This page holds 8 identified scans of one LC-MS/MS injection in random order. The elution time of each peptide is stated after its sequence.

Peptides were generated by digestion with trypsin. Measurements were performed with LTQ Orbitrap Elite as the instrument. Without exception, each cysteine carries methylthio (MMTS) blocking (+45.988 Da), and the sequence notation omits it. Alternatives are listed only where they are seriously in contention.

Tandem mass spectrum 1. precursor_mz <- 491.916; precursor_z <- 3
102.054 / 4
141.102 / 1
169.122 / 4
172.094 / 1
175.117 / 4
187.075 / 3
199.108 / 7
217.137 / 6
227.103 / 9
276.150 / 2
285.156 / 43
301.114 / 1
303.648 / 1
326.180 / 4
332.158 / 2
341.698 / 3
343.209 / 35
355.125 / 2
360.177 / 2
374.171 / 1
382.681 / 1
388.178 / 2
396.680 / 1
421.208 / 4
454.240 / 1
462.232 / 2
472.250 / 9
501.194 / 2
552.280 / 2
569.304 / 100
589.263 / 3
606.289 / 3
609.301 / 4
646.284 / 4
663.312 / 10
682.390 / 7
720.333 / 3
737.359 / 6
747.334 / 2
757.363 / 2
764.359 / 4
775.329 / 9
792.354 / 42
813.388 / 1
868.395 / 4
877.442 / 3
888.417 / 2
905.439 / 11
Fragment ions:
y1 175.117
y3 343.209
y4 472.250
y5 569.304
y5^2+ 285.156
y6 682.390
y6^2+ 341.698
b3 421.208
b5 606.289
b5^2+ 303.648
b6 663.312
b6^2+ 332.158
b7 792.354
b7^2+ 396.680
b8 905.439
y3-NH3 326.180
y4-H2O 454.240
y5-NH3 552.280
y5-H2O^2+ 276.150
b5-NH3 589.263
b6-NH3 646.284
b7-NH3 775.329
b8-NH3 888.417
a7 764.359
a8 877.442
int. PE-CO 199.108
int. PE 227.103
int. NGE 301.114
immonium E 102.054
Sequences that fit: {"KYEANGELPEPAR": 0.99}
RT (min): 47.4

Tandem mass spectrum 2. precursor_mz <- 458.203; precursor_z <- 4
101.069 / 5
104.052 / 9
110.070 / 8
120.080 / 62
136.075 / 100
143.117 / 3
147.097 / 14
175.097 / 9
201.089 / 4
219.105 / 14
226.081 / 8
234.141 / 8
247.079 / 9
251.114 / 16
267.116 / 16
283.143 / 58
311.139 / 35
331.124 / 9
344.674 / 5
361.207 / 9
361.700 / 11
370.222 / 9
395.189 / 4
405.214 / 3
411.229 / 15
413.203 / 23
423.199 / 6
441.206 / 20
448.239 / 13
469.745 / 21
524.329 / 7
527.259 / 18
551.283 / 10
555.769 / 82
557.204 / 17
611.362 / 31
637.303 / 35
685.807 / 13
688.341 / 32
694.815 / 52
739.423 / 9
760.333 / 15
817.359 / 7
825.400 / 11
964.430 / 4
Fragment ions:
y4 551.283
y5 688.341
y5^2+ 344.674
y6 825.400
y6^2+ 413.203
y7^2+ 469.745
y8^2+ 527.259
y9^2+ 555.769
y10^2+ 637.303
y11^2+ 694.815
y12^2+ 760.333
b2 311.139
b4 557.204
y3-NH3 405.214
y11-H2O^2+ 685.807
a2 283.143
int. GDLH 423.199
immonium Q 101.069
immonium M 104.052
immonium H 110.070
immonium F 120.080
immonium Y 136.075
Sequences that fit: {"FYMDYGDLHHEQFK": 0.99}
RT (min): 70.8

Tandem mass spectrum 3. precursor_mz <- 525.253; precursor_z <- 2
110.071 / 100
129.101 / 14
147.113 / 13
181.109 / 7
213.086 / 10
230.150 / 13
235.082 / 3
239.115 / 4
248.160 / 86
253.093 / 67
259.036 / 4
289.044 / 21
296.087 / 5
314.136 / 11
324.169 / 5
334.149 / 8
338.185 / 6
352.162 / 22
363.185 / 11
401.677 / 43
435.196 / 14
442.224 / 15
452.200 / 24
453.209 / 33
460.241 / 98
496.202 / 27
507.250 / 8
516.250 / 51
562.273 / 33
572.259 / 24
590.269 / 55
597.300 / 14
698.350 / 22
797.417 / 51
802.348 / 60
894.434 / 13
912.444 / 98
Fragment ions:
y1 147.113
y2 248.160
y3 363.185
y4 460.241
y5 597.300
y6 698.350
y7 797.417
y8 912.444
b2 253.093
b3 352.162
b4 453.209
b5 590.269
b7 802.348
b7^2+ 401.677
b8^2+ 452.200
y1-H2O 129.101
y2-H2O 230.150
y4-H2O 442.224
y8-H2O 894.434
b2-H2O 235.082
b3-H2O 334.149
b4-H2O 435.196
b5-H2O 572.259
a3 324.169
a5 562.273
prec-H2O^2+ 516.250
int. PD 213.086
int. TH 239.115
int. PDT 314.136
int. VTH 338.185
immonium H 110.071
Sequences that fit: {"HDVTHPDTK": 0.99}
RT (min): 28.3

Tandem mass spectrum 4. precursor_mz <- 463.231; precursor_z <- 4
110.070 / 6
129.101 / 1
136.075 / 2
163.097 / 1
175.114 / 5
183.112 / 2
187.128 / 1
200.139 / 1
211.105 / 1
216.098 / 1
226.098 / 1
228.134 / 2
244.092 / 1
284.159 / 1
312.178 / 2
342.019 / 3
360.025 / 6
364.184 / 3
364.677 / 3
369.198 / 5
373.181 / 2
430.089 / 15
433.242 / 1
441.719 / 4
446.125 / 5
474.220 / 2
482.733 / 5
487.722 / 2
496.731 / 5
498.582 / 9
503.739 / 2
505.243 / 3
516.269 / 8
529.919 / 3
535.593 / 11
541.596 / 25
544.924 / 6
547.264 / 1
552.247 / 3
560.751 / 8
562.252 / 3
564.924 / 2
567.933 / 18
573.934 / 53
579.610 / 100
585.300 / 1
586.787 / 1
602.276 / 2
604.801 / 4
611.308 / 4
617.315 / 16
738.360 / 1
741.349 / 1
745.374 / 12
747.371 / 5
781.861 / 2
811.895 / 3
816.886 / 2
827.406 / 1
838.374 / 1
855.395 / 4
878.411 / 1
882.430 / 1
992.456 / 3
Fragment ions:
y2 312.178
y3 369.198
y4 516.269
y5 617.315
y6 745.374
y7 882.430
y7^2+ 441.719
y10^2+ 604.801
y12^2+ 747.371
y12^3+ 498.582
y13^2+ 811.895
y13^3+ 541.596
y14^3+ 579.610
b2 228.134
y6-H2O^2+ 364.184
y6-NH3^2+ 364.677
y9-H2O^2+ 547.264
y12-H2O^2+ 738.360
b2-NH3 211.105
a2 200.139
int. NE-CO 216.098
int. NE 244.092
immonium H 110.070
Sequences that fit: {"INEERPQTHQTFGHR": 0.99}
RT (min): 34.2

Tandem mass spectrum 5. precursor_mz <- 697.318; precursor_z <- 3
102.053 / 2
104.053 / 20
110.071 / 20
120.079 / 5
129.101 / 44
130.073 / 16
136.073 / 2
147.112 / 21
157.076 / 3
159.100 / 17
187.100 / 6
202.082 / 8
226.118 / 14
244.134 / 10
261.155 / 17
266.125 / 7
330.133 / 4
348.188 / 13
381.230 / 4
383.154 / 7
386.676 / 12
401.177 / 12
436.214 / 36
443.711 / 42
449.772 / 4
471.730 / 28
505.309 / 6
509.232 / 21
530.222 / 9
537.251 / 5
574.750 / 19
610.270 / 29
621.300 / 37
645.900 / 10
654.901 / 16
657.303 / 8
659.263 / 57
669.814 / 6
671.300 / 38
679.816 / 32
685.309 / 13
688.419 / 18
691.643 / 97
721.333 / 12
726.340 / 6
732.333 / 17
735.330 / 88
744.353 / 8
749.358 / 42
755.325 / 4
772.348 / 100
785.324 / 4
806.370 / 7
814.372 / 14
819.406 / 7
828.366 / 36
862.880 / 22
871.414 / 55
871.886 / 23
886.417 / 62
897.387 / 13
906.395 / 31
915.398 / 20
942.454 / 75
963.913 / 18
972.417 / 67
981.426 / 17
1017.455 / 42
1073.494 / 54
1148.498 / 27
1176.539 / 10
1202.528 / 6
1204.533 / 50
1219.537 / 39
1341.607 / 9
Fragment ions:
y1 147.112
y2 261.155
y3 348.188
y5 621.300
y6 749.358
y7 886.417
y7^2+ 443.711
y8 1017.455
y8^2+ 509.232
y9 1148.498
y9^2+ 574.750
y10 1219.537
y10^2+ 610.270
b3 401.177
b4 530.222
b5 659.263
b5^2+ 330.133
b6 772.348
b6^2+ 386.676
b7 871.414
b7^2+ 436.214
b8 942.454
b8^2+ 471.730
b9 1073.494
b9^2+ 537.251
b10 1204.533
b11^2+ 671.300
b12^2+ 735.330
b13^2+ 828.366
b14^2+ 871.886
b15^2+ 915.398
b16^2+ 972.417
y1-H2O 129.101
y6-NH3 732.333
b6-NH3 755.325
b14-H2O^2+ 862.880
b15-H2O^2+ 906.395
b16-NH3^2+ 963.913
a6 744.353
a10 1176.539
prec-NH3^3+ 691.643
int. SN 202.082
int. HQ 266.125
immonium M 104.053
immonium H 110.071
Sequences that fit: {"REDEELVAMMHQWSSNK": 0.99}
RT (min): 91.8

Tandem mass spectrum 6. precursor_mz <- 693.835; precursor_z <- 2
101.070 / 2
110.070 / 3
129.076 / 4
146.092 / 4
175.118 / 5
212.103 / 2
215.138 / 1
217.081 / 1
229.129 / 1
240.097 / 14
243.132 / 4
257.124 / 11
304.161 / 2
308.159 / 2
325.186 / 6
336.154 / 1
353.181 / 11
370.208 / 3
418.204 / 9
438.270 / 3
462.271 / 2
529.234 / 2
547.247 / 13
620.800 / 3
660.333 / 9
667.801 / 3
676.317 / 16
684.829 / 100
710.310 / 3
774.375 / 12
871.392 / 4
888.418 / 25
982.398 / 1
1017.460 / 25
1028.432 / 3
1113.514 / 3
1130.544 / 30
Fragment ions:
y1 175.118
y2 304.161
y3 418.204
y4 547.247
y5 660.333
y6 774.375
y7 888.418
y8 1017.460
y9 1130.544
b2 257.124
b3 370.208
y4-H2O 529.234
y7-NH3 871.392
y9-NH3 1113.514
y10-H2O^2+ 620.800
b2-NH3 240.097
b3-NH3 353.181
b6-NH3 710.310
a1 101.070
a2 229.129
prec-H2O^2+ 684.829
int. LE-CO 215.138
int. LE 243.132
Sequences that fit: {"QQLENNLENER": 0.99}
RT (min): 46.7

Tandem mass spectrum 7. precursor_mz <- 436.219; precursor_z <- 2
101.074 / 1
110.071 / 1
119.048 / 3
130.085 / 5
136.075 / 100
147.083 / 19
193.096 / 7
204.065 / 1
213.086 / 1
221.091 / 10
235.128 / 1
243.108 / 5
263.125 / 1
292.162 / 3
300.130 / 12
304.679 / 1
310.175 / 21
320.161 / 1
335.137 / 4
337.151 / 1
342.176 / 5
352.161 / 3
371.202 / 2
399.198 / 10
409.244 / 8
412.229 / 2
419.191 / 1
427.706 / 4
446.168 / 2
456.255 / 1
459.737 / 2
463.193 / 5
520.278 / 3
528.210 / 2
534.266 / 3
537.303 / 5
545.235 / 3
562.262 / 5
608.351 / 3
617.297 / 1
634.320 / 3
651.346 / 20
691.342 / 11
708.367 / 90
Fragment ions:
y2 310.175
y3 409.244
y4 537.303
y5 651.346
y6 708.367
b2 221.091
b3 335.137
b4 463.193
b5 562.262
y1-NH3 130.085
y4-NH3 520.278
y5-NH3 634.320
y6-NH3 691.342
b4-NH3 446.168
b5-NH3 545.235
a2 193.096
a5 534.266
prec-NH3^2+ 427.706
int. NQ 243.108
int. GNQ 300.130
int. NQV 342.176
int. GNQV 399.198
immonium Y 136.075
Sequences that fit: {"YGNQVYK": 0.99}
RT (min): 35.0

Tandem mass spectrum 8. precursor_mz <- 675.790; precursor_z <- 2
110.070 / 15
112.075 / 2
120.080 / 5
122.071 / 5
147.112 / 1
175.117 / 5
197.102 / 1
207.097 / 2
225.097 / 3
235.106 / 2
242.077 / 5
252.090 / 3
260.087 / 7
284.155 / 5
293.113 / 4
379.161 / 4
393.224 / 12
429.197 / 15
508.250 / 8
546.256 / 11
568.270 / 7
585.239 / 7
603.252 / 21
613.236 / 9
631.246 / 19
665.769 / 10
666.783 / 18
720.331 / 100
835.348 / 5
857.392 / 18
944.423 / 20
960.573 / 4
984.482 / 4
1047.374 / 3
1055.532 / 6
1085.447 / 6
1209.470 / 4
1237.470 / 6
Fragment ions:
y1 175.117
y3 393.224
y4 508.250
y6 720.331
y7 857.392
y7^2+ 429.197
y8 944.423
b3 260.087
b6 631.246
b3-H2O 242.077
b6-H2O 613.236
a6 603.252
prec-H2O^2+ 666.783
int. SH-CO 197.102
int. SH 225.097
int. FS 235.106
immonium H 110.070
immonium F 120.080
Sequences that fit: {"GSDFSHPDDAFR": 0.99}
RT (min): 53.5